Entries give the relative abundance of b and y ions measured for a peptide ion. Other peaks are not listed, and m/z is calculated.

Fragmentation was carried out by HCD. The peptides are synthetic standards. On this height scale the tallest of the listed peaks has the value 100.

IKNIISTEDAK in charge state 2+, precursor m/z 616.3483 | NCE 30
147.113(9%) [y1]
218.150(21%) [y2]
242.186(1%) [b2]
333.177(8%) [y3]
356.229(28%) [b3]
462.219(3%) [y4]
469.313(21%) [b4]
559.806(33%) [y10^2]
563.267(7%) [y5]
582.397(7%) [b5]
650.299(36%) [y6]
669.429(2%) [b6]
763.383(52%) [y7]
770.477(1%) [b7]
876.467(100%) [y8]
899.520(1%) [b8]
1014.547(5%) [b9]
1085.584(2%) [b10]
1118.605(11%) [y10]

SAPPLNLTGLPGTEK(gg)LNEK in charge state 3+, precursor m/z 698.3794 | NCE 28
147.113(3%) [y1]
159.076(6%) [b2]
256.129(4%) [b3]
276.155(2%) [y2]
390.198(6%) [y3]
437.735(1%) [y6^2]
488.259(4%) [y7^2]
503.282(7%) [y4]
565.296(100%) [y9^2]
621.838(1%) [y10^2]
693.393(26%) [b7]
700.873(1%) [y12^2]
745.420(8%) [y5]
814.436(1%) [y14^2]
851.462(3%) [b9]
852.470(1%) [b16^2]
874.463(8%) [y6]
919.505(11%) [y16^2]
964.546(1%) [b10]
968.031(36%) [y17^2]
975.511(4%) [y7]
1032.532(13%) [y8]
1061.599(1%) [b11]
1129.585(37%) [y9]
1299.690(2%) [y11]
1400.738(2%) [y12]

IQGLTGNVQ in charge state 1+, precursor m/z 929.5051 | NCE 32
147.076(26%) [y1]
242.150(45%) [b2]
246.145(28%) [y2]
299.171(100%) [b3]
412.255(19%) [b4]
417.209(5%) [y4]
513.303(8%) [b5]
518.257(23%) [y5]
570.325(9%) [b6]
684.367(19%) [b7]
688.362(8%) [y7]
783.436(26%) [b8]

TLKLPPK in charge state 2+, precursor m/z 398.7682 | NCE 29
147.113(25%) [y1]
215.139(12%) [b2]
244.166(22%) [y2]
277.189(3%) [b5^2]
291.702(11%) [y5^2]
341.218(100%) [y3]
343.234(4%) [b3]
348.244(7%) [y6^2]
454.302(23%) [y4]
456.318(17%) [b4]
553.371(12%) [b5]
582.397(40%) [y5]
695.481(5%) [y6]

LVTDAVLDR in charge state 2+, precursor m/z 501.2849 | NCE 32
175.119(13%) [y1]
213.160(20%) [b2]
290.146(3%) [y2]
314.207(2%) [b3]
403.230(9%) [y3]
502.298(9%) [y4]
573.336(32%) [y5]
688.362(17%) [y6]
789.410(100%) [y7]
888.479(8%) [y8]

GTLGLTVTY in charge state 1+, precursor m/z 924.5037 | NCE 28
182.081(9%) [y1]
272.160(47%) [b3]
283.129(100%) [y2]
329.182(81%) [b4]
382.197(12%) [y3]
442.266(59%) [b5]
483.245(12%) [y4]
543.314(100%) [b6]
642.382(72%) [b7]
743.430(44%) [b8]
766.435(12%) [y7]

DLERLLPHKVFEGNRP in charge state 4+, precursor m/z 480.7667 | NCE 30
116.071(5%) [y1]
229.118(7%) [b2]
257.635(10%) [b4^2]
272.172(3%) [y2]
314.177(9%) [b5^2]
361.861(3%) [y9^3]
370.719(3%) [b6^2]
386.215(9%) [y3]
394.212(43%) [y10^3]
443.236(46%) [y4]
473.759(12%) [y8^2]
514.262(33%) [b4]
521.635(5%) [y13^3]
542.288(41%) [y9^2]
551.822(6%) [b9^2]
564.650(36%) [y14^3]
572.279(18%) [y5]
590.815(100%) [y10^2]
601.356(5%) [b10^2]
602.344(7%) [y15^3]
627.346(71%) [b5]
647.357(3%) [y11^2]
674.890(2%) [b11^2]
719.347(26%) [y6]
739.412(3%) [b12^2]
740.430(30%) [b6]
818.416(27%) [y7]
946.510(24%) [y8]

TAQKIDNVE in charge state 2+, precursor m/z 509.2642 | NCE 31
148.060(90%) [y1]
173.092(44%) [b2]
247.129(20%) [y2]
301.151(10%) [b3]
386.203(16%) [b7^2]
429.246(6%) [b4]
435.738(7%) [b8^2]
542.330(13%) [b5]
657.357(15%) [b6]
717.378(21%) [y6]
771.400(100%) [b7]
845.436(26%) [y7]
870.468(21%) [b8]

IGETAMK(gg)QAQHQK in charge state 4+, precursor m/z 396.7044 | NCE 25
147.113(5%) [y1]
171.113(11%) [b2]
275.171(8%) [y2]
300.155(4%) [b3]
306.167(4%) [y5^2]
370.196(5%) [y6^2]
371.526(4%) [y8^3]
395.205(2%) [y9^3]
401.203(6%) [b4]
412.230(16%) [y3]
423.213(11%) [b7^2]
428.887(12%) [y10^3]
471.902(7%) [y11^3]
472.240(10%) [b5]
479.902(2%) [b12^3]
490.909(7%) [y12^3]
491.265(37%) [y7^2]
540.289(7%) [y4]
556.785(51%) [y8^2]
586.790(2%) [b10^2]
592.304(42%) [y9^2]
611.326(14%) [y5]
642.828(100%) [y10^2]
707.349(7%) [y11^2]
739.385(13%) [y6]
981.522(4%) [y7]
1112.563(2%) [y8]

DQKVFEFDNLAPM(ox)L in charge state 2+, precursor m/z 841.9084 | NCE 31
244.093(2%) [b2]
279.137(9%) [y2]
372.188(2%) [b3]
376.190(100%) [y3]
447.227(9%) [y4]
471.256(6%) [b4]
618.325(3%) [b5]
747.367(4%) [b6]
894.436(2%) [b7]
1009.463(2%) [b8]
1123.505(2%) [b9]
1236.589(2%) [b10]
1307.627(8%) [b11]